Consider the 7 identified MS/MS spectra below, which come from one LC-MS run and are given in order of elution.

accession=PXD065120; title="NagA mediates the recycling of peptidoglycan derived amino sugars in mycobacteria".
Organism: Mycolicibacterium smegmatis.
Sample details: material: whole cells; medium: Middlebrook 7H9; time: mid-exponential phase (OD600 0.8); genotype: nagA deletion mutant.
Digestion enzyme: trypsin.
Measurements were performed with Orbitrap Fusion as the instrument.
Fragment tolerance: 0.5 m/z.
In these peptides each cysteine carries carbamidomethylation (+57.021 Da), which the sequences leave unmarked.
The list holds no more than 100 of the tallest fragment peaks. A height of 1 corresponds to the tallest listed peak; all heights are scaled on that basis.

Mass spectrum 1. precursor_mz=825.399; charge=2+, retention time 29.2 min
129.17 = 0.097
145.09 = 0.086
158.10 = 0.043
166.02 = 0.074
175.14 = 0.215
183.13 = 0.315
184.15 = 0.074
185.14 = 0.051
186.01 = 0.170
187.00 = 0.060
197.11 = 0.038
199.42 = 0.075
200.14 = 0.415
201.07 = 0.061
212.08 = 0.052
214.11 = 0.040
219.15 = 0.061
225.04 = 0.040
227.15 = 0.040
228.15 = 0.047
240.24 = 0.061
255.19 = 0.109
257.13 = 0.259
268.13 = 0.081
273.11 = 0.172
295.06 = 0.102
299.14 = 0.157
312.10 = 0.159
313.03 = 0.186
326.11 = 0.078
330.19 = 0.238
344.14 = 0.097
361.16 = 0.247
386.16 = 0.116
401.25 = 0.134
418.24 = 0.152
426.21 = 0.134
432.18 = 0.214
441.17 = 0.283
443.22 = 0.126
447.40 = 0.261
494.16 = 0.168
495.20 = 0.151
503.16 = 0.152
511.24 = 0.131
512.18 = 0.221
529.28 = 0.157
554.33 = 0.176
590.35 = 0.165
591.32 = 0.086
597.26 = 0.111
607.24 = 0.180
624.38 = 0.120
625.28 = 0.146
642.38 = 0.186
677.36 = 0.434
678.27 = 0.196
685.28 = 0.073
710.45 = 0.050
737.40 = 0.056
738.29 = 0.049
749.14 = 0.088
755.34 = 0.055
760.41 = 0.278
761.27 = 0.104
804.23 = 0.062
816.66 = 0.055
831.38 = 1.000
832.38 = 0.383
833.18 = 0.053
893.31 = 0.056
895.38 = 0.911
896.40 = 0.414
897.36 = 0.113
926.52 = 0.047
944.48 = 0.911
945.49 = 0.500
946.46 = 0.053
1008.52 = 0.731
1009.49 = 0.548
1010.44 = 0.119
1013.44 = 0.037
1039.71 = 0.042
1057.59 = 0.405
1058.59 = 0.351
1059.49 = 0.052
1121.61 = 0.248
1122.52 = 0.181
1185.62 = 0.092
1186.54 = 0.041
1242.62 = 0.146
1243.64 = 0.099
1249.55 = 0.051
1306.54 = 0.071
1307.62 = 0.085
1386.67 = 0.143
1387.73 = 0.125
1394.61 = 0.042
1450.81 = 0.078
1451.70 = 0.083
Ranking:
  AQGSGQIIAM[+15.9949]SSAAGER (99%)
Modifications: oxidation on M10; Formula: C65H112N22O26S; Monoisotopic mass: 1648.7839 Da; Cleavages seen: 13 of 16; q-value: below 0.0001; Protein match: Decaprenylphosphoryl-2-keto-beta-D-erythro-pentose reductase (dprE2, A0R610); Position in protein: 136-152; Protein's organism: Mycolicibacterium smegmatis
Peaks accounted for: 158.10 (y1-NH3) | 175.14 (y1) | 183.13 (b2-NH3) | 200.14 (b2) | 240.24 (b3-NH3) | 257.13 (b3) | 326.11 (b4-H2O) | 344.14 (b4) | 361.16 (y3) | 401.25 (b5) | 432.18 (y4) | 503.16 (y5) | 511.24 (b6-H2O) | 512.18 (b6-NH3) | 529.28 (b6) | 590.35 (y6) | 591.32 (y6 M+1) | 624.38 (b7-H2O) | 625.28 (b7-NH3) | 642.38 (b7) | 677.36 (y7) | 678.27 (y7 M+1) | 737.40 (b8-H2O) | 755.34 (b8) | 816.66 (p-H2O²⁺) | 895.38 (y9) | 896.40 (y9 M+1) | 1008.52 (y10) | 1009.49 (y10 M+1) | 1121.61 (y11) | 1122.52 (y11 M+1) | 1249.55 (y12) | 1306.54 (y13) | 1450.81 (y15) | 1451.70 (y15 M+1)

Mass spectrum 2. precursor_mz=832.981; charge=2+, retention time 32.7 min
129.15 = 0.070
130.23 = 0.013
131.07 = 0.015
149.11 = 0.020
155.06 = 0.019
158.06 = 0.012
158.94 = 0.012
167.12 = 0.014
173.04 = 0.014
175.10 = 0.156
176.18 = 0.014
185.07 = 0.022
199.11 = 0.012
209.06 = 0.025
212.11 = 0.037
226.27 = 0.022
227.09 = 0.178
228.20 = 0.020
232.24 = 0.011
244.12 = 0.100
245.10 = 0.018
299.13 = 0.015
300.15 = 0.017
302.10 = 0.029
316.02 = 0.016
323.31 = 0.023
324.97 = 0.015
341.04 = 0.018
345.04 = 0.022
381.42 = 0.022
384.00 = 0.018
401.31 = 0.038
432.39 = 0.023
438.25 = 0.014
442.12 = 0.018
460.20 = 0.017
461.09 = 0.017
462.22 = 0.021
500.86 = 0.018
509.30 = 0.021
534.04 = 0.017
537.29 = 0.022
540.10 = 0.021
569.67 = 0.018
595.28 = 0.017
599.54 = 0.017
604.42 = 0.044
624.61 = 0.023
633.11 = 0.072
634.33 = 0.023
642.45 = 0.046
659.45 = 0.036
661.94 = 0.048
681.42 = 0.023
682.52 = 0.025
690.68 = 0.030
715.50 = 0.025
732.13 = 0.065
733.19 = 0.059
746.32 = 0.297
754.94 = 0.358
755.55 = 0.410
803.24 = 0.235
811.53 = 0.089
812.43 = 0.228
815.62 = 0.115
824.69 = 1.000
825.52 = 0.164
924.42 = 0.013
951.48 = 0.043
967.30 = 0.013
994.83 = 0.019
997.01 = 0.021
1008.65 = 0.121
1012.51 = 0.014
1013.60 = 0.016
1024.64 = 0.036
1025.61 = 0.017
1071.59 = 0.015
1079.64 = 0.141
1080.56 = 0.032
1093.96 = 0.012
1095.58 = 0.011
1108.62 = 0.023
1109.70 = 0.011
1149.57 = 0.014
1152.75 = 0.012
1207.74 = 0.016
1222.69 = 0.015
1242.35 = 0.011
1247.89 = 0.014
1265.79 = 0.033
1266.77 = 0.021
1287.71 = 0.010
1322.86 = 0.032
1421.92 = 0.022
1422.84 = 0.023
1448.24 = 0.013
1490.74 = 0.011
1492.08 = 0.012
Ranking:
  SRPGVALVTLNRPER (99%)
Modifications: none; Formula: C71H125N25O21; Monoisotopic mass: 1663.9482 Da; Cleavages seen: 5 of 14; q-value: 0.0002
Peaks accounted for: 175.10 (y1) | 226.27 (b2-H2O) | 227.09 (b2-NH3) | 244.12 (b2) | 323.31 (b3-H2O) | 401.31 (y3) | 681.42 (b7) | 746.32 (b14²⁺) | 1079.64 (y9-H2O) | 1108.62 (b11) | 1109.70 (b11 M+1) | 1421.92 (y13) | 1422.84 (y13 M+1)

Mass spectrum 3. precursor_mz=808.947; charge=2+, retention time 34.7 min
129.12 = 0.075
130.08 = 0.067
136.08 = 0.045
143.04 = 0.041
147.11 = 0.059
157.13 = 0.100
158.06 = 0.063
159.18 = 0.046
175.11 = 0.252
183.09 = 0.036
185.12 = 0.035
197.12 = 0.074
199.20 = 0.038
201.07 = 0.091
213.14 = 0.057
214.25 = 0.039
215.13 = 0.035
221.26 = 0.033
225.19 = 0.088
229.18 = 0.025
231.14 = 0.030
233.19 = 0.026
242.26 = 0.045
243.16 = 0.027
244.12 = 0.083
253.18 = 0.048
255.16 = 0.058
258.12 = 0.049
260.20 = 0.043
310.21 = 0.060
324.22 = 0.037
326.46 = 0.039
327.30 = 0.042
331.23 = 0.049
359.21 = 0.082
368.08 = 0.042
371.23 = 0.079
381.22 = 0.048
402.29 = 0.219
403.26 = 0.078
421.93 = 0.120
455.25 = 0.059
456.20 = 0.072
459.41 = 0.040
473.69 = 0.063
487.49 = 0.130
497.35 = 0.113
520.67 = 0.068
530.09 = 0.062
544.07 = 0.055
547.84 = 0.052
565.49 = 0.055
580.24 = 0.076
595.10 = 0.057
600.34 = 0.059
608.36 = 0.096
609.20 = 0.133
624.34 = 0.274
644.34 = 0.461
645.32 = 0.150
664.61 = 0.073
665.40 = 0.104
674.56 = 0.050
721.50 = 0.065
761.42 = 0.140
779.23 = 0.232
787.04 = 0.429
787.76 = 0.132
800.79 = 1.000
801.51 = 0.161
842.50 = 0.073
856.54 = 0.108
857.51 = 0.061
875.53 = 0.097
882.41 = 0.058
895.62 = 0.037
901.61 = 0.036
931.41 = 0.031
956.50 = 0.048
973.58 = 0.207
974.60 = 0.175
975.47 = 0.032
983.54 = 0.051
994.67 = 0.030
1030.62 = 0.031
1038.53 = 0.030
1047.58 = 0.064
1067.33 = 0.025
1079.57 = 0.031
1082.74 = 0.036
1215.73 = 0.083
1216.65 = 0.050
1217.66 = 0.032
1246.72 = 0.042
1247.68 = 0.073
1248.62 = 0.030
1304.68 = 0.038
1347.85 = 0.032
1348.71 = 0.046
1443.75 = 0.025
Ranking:
  RITPGVHPDIELNR (99%)
Modifications: none; Formula: C70H117N23O21; Monoisotopic mass: 1615.8794 Da; Cleavages seen: 7 of 13; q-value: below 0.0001; Protein match: Maltokinase (mak, A0R6D9); Position in protein: 149-162; Protein's organism: Mycolicibacterium smegmatis
Peaks accounted for: 129.12 (a1) | 157.13 (y1-H2O) | 175.11 (y1) | 242.26 (a2) | 253.18 (b2-NH3) | 371.23 (b3) | 402.29 (y3) | 403.26 (y3 M+1) | 487.49 (b9²⁺) | 497.35 (a5 or y8²⁺) | 608.36 (b11²⁺) | 624.34 (b6) | 644.34 (y5) | 645.32 (y5 M+1) | 761.42 (b7) | 800.79 (p-NH3²⁺) | 856.54 (y7) | 857.51 (y7 M+1) | 956.50 (b9-NH3) | 973.58 (b9) | 1215.73 (b11) | 1216.65 (b11 M+1) | 1246.72 (y11) | 1347.85 (y12) | 1443.75 (y13-NH3)

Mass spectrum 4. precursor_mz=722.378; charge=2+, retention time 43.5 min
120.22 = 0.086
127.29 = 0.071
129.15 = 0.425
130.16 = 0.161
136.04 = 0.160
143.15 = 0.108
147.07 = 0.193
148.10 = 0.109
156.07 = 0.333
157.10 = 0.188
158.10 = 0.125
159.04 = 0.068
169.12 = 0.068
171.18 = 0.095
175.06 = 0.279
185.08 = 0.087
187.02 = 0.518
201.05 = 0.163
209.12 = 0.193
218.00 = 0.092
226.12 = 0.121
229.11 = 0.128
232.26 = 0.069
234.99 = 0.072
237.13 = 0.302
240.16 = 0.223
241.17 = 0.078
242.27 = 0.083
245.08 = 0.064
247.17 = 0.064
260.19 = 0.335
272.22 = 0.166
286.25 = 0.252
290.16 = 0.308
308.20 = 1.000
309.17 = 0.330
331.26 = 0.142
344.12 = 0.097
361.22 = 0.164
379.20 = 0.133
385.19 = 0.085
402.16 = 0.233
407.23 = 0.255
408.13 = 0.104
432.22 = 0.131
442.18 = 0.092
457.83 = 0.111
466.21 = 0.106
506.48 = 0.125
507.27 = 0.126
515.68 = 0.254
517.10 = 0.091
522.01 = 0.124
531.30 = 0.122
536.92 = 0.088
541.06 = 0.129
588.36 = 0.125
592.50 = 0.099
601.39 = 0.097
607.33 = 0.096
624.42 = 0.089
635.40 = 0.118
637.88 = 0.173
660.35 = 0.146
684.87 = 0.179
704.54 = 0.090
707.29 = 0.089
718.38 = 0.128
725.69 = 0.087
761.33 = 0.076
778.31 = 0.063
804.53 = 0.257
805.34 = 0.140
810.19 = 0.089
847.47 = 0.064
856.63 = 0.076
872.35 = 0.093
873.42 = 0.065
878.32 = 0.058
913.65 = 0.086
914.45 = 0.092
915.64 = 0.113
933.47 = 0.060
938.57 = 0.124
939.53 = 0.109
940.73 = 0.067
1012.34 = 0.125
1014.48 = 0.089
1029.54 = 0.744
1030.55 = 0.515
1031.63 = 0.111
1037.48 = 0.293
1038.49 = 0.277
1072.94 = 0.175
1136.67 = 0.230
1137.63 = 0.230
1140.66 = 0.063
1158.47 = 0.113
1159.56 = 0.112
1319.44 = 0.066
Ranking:
  GIHVVEYDEAALK (99%)
Modifications: none; Formula: C65H102N16O21; Monoisotopic mass: 1442.7405 Da; Cleavages seen: 10 of 12; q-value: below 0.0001; Protein match: Histidinol dehydrogenase (hisD, A0QX81); Position in protein: 405-417; Protein's organism: Mycolicibacterium smegmatis
Peaks accounted for: 129.15 (y1-H2O) | 136.04 (immonium Y) | 143.15 (a2) | 147.07 (y1) | 171.18 (b2) | 242.27 (y2-H2O) | 260.19 (y2) | 290.16 (b3-H2O) | 308.20 (b3) | 331.26 (y3) | 379.20 (a4) | 385.19 (y4-NH3) | 402.16 (y4) | 407.23 (b4) | 531.30 (y5) | 635.40 (b6) | 938.57 (y8) | 1037.48 (y9) | 1136.67 (y10)

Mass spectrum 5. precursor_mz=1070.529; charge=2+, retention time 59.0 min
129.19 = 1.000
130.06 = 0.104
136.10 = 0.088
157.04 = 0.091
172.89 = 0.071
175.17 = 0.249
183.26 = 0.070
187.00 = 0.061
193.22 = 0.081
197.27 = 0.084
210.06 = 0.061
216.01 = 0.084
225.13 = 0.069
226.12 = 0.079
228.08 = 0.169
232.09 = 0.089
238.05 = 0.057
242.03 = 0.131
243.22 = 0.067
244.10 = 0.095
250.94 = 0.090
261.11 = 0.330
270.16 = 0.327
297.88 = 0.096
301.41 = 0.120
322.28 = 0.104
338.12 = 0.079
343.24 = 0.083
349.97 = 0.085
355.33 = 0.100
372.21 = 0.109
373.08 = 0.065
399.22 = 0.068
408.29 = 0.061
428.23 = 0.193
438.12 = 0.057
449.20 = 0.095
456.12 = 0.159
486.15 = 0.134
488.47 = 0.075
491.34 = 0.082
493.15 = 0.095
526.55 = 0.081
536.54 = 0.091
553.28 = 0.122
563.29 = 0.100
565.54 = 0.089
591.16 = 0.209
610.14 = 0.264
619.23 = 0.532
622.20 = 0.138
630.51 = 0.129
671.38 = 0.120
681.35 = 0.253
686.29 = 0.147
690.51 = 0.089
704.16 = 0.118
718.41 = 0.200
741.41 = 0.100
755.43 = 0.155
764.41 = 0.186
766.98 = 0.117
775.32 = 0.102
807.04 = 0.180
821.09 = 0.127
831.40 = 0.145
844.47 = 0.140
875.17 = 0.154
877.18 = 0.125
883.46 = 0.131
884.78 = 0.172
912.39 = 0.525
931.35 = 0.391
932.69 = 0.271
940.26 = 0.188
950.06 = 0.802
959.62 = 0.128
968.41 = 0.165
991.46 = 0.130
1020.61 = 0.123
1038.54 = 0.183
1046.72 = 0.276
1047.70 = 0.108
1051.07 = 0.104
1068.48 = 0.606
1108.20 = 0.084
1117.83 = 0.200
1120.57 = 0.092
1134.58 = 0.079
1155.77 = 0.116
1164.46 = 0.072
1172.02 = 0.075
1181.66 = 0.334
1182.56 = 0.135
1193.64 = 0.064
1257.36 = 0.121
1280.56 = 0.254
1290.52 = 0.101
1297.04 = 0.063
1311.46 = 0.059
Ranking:
  LKPGDWYVIHSYAGYENK (99%)
Modifications: none; Formula: C101H142N24O28; Monoisotopic mass: 2139.0425 Da; Cleavages seen: 10 of 17; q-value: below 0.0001; Protein match: Transcription termination/antitermination protein NusG (nusG, A0QS44); Position in protein: 85-102; Protein's organism: Mycolicibacterium smegmatis
Peaks accounted for: 129.19 (y1-H2O) | 136.10 (immonium Y) | 225.13 (b2-NH3) | 242.03 (b2) | 244.10 (y2-NH3) | 261.11 (y2) | 493.15 (b5-H2O) | 553.28 (y4) | 610.14 (y5) | 681.35 (y6) | 844.47 (y7) | 931.35 (y8) | 950.06 (y16²⁺) | 1068.48 (y9) | 1164.46 (y10-NH3) | 1181.66 (y10) | 1182.56 (y10 M+1) | 1280.56 (y11)

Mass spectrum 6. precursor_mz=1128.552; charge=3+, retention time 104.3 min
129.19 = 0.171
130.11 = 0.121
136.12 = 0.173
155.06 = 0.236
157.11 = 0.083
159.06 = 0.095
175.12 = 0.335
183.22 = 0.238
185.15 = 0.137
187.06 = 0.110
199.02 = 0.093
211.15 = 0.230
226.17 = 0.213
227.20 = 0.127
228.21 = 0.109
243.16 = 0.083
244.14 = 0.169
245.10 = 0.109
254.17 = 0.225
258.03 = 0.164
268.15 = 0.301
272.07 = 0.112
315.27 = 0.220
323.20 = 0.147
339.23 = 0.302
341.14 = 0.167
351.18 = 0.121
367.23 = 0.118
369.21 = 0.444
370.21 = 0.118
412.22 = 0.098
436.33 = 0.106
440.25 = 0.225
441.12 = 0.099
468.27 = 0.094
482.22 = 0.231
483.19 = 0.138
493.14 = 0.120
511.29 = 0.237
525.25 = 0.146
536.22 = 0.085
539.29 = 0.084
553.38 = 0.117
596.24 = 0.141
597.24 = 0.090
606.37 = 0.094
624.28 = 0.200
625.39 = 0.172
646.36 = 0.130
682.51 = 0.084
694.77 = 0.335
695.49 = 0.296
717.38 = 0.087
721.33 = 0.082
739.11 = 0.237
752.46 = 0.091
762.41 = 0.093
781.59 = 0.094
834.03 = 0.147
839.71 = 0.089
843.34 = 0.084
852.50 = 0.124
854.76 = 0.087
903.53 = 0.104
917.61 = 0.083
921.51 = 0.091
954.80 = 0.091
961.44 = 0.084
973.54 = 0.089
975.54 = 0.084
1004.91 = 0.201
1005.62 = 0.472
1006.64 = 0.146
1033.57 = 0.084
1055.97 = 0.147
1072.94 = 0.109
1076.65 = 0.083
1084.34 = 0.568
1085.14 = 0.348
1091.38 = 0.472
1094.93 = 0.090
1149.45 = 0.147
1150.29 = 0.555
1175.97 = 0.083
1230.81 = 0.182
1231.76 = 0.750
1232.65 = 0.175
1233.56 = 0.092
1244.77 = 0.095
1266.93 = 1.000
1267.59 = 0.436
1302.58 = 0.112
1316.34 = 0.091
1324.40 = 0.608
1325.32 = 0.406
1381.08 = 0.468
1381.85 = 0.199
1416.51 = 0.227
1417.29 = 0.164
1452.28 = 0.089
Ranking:
  LPGVDAALDAYMGTPTSGYDRPIFLGVGMQDR (99%)
Modifications: none; Formula: C149H231N39O47S2; Monoisotopic mass: 3382.6326 Da; Cleavages seen: 16 of 31; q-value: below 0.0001
Peaks accounted for: 136.12 (immonium Y) | 157.11 (y1-H2O) | 175.12 (y1) | 183.22 (a2) | 211.15 (b2) | 268.15 (b3) | 367.23 (b4) | 369.21 (b8²⁺) | 482.22 (b5) | 553.38 (b6) | 606.37 (y5 or b7-H2O) | 624.28 (b7) | 694.77 (y12²⁺) | 762.41 (y7) | 834.03 (y14²⁺) | 852.50 (b9) | 1004.91 (y18²⁺) | 1076.65 (b21²⁺) | 1084.34 (y20²⁺) | 1149.45 (y21²⁺) | 1266.93 (y23²⁺) | 1324.40 (y24²⁺) | 1381.08 (y25²⁺) | 1416.51 (y26²⁺)

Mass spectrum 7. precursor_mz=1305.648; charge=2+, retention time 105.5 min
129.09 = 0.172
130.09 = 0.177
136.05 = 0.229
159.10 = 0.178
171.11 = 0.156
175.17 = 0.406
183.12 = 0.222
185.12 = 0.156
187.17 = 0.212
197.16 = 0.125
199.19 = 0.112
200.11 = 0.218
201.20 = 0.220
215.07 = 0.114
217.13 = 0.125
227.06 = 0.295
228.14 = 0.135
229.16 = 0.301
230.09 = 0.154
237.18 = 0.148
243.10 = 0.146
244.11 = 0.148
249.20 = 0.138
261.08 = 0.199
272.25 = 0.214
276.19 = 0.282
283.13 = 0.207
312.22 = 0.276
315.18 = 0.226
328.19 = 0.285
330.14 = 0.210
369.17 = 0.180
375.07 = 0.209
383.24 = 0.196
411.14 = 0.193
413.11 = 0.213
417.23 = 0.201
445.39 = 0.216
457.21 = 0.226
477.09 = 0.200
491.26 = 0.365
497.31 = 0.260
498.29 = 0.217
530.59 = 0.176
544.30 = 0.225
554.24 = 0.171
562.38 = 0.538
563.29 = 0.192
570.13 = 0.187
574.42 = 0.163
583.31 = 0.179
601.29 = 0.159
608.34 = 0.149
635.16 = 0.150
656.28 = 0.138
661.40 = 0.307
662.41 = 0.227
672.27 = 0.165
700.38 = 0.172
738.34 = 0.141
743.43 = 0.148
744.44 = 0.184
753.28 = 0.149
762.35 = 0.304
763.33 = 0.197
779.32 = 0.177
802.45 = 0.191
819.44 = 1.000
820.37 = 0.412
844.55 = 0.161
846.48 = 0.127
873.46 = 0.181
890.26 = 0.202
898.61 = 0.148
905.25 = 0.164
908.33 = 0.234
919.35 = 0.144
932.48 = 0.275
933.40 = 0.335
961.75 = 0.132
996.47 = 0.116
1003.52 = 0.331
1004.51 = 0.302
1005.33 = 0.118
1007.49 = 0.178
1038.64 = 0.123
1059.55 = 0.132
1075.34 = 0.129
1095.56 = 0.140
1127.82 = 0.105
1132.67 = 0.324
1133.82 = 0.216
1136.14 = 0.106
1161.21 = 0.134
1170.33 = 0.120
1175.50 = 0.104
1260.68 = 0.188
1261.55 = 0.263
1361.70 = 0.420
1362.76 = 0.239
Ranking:
  VETYTDQAVELTQEALGTVASQTR (99%)
Modifications: none; Formula: C110H180N30O43; Monoisotopic mass: 2609.2821 Da; Cleavages seen: 17 of 23; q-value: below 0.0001; Protein match: HBHA-like protein (MSMEG_0919, Q3I5Q7); Position in protein: 133-156; Protein's organism: Mycolicibacterium smegmatis
Peaks accounted for: 136.05 (immonium Y) | 175.17 (y1) | 201.20 (a2) | 229.16 (b2) | 276.19 (y2) | 312.22 (b3-H2O) | 330.14 (b3) | 491.26 (y4) | 544.30 (y5-H2O) | 562.38 (y5) | 563.29 (y5 M+1) | 661.40 (y6) | 744.44 (y7-H2O) | 762.35 (y7) | 802.45 (y8-NH3 or y15²⁺) | 819.44 (y8) | 820.37 (y8 M+1) | 908.33 (b8) | 932.48 (y9) | 1003.52 (y10) | 1007.49 (b9) | 1059.55 (y20²⁺) | 1132.67 (y11) | 1133.82 (y11 M+1) | 1260.68 (y12) | 1361.70 (y13) | 1362.76 (y13 M+1)